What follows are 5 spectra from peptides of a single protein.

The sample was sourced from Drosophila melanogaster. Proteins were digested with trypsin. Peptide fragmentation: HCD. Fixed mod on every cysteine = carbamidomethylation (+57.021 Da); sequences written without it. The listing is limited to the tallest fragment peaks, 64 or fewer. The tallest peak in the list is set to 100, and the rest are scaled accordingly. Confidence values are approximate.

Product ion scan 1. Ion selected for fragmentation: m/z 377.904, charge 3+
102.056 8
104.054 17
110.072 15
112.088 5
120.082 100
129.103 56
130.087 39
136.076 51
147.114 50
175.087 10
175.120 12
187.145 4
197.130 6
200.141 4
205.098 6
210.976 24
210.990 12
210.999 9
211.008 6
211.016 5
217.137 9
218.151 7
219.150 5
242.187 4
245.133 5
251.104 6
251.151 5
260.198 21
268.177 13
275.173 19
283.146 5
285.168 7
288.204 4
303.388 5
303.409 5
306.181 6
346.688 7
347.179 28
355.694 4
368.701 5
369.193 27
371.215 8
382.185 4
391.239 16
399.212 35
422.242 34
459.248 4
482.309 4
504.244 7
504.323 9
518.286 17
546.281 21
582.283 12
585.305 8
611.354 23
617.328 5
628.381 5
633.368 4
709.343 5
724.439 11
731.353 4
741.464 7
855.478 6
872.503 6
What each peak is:
147.114	y1
260.198	y2
391.239	y3
504.323	y4
633.368	y5
628.381	b5
741.464	b6
872.503	b7
129.103	y1-H2O
130.087	y1-NH3
242.187	y2-H2O
268.177	b2-NH3
482.309	b4-NH3
611.354	b5-NH3
306.181	b5-NH3++
724.439	b6-NH3
855.478	b7-NH3
102.056	immonium E
104.054	immonium M
112.088	immonium R-NH3
Plausible peptides:
1. KRLTELMLK [very high]
Probable co-eluting peptide: RQNFYFGAK, charge 3, m/z 377.53; its peaks: y2 218.151, y3 275.173, b2 285.168, b3 399.212, y4 422.242, b4 546.281, y5 585.305, b5 709.343

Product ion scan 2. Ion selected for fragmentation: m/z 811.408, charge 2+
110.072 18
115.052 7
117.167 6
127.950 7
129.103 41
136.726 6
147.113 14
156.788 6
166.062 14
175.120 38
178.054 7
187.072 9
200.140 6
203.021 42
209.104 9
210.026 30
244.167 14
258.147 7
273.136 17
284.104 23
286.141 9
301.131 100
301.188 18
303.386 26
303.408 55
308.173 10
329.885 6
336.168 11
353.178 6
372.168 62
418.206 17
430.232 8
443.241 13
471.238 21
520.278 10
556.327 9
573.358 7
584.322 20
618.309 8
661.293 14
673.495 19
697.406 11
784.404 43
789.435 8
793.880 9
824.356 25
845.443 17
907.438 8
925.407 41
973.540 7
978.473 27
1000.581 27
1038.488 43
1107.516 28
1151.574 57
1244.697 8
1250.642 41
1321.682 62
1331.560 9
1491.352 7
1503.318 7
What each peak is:
175.120	y1
418.206	y3
661.293	y6
824.356	y7
925.407	y8
1038.488	y9
1151.574	y10
1250.642	y11
1321.682	y12
301.131	b2
372.168	b3
471.238	b4
584.322	b5
697.406	b6
273.136	a2
443.241	a4
556.327	a5
187.072	internal AD
209.104	internal HA
308.173	internal HAV
110.072	immonium H
Plausible peptides:
1. YHAVLLTYGADQDR [very high]

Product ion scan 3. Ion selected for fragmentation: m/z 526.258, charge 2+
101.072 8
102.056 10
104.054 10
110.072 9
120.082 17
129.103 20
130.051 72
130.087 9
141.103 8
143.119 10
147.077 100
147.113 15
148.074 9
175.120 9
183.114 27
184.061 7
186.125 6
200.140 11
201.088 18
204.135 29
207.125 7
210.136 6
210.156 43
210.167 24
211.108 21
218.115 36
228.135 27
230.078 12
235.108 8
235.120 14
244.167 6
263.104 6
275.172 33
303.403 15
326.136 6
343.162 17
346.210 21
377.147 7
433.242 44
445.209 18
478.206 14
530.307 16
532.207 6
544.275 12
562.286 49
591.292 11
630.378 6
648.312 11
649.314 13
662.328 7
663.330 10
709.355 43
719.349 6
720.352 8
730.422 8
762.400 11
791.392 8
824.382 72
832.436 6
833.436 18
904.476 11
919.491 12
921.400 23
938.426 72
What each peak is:
147.113	y1
204.135	y2
275.172	y3
346.210	y4
433.242	y5
562.286	y6
709.355	y7
824.382	y8
938.426	y9
228.135	b2
343.162	b3
129.103	y1-H2O
130.087	y1-NH3
186.125	y2-H2O
544.275	y6-H2O
921.400	y9-NH3
211.108	b2-NH3
326.136	b3-NH3
200.140	a2
230.078	internal ND
235.108	internal DF-CO
263.104	internal DF
377.147	internal NDF
102.056	immonium E
120.082	immonium F
Plausible peptides:
1. INDFESAAGK [very high]

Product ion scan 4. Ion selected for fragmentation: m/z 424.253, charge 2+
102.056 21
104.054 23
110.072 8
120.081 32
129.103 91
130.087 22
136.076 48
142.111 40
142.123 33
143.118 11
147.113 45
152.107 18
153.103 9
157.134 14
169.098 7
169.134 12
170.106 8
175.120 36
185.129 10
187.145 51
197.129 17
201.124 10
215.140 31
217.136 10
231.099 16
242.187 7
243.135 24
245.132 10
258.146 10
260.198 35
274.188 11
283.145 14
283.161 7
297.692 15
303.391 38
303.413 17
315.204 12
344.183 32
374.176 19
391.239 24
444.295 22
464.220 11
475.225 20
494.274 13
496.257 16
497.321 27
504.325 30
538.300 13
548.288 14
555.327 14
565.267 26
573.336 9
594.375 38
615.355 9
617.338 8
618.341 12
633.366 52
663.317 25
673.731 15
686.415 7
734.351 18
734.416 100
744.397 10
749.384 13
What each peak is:
147.113	y1
260.198	y2
391.239	y3
504.325	y4
633.366	y5
734.416	y6
215.140	b2
344.183	b3
129.103	y1-H2O
130.087	y1-NH3
242.187	y2-H2O
615.355	y5-H2O
197.129	b2-H2O
187.145	a2
374.176	internal ELM
475.225	internal TELM
102.056	immonium E
104.054	immonium M
Plausible peptides:
1. LTELMLK [very high]

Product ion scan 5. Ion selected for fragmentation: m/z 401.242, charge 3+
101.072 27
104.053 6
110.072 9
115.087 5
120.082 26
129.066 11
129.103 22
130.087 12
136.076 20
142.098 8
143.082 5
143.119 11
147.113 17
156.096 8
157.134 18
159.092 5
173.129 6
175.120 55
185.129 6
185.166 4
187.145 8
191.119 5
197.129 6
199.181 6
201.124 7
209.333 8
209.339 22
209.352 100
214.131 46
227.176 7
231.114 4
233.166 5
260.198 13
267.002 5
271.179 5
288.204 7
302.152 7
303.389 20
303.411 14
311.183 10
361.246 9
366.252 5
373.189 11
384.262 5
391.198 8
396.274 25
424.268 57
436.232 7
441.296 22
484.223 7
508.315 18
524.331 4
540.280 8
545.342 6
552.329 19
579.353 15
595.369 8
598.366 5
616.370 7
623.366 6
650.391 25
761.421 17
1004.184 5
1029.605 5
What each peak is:
147.113	y1
260.198	y2
361.246	y3
508.315	y4
579.353	y5
650.391	y6
214.131	b2
311.183	b3
156.096	b3++
424.268	b4
552.329	b5
623.366	b6
129.103	y1-H2O
130.087	y1-NH3
761.421	y7-NH3
396.274	a4
524.331	a5
595.369	a6
391.198	internal AAFT
101.072	immonium Q
120.082	immonium F
Plausible peptides:
1. RGPLQAAFTIK [very high]

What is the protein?
NADPH:adrenodoxin oxidoreductase, mitochondrial (dare, Q9V3T9).

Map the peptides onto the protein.
YHAVLLTYGADQDR (118-131), RGPLQAAFTIK (221-231), KRLTELMLK (266-274), LTELMLK (268-274), INDFESAAGK (436-445).

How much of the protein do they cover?
44 of 466 residues covered (9%).